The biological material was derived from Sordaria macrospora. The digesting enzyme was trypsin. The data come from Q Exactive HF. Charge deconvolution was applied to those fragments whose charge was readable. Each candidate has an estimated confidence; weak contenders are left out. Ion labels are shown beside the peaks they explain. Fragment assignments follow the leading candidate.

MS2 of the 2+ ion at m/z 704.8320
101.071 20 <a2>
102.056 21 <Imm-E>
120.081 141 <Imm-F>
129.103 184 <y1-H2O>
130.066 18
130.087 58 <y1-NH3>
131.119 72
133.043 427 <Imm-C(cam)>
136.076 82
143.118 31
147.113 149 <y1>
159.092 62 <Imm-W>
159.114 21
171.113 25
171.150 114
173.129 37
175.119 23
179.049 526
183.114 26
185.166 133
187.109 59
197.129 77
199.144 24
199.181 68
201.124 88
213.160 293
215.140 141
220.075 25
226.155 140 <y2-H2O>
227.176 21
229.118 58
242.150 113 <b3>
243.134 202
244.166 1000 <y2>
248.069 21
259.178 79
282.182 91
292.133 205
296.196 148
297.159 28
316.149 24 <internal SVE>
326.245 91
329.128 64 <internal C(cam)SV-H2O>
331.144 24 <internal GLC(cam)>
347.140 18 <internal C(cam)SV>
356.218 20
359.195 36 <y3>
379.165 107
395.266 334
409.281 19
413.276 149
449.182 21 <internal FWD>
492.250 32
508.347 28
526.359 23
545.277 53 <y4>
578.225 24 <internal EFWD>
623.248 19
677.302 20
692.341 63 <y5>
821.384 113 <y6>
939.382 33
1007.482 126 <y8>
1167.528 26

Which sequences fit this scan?
AGLC(cam)SVEFWDPK
Match probability: 99%

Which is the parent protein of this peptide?
Dipeptidyl peptidase 3 (SMACR_04358, A0A8S9A2N1), residues 617 to 628.

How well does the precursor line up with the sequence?
The deviation from the calculated m/z of 704.8319 is +0.1 ppm.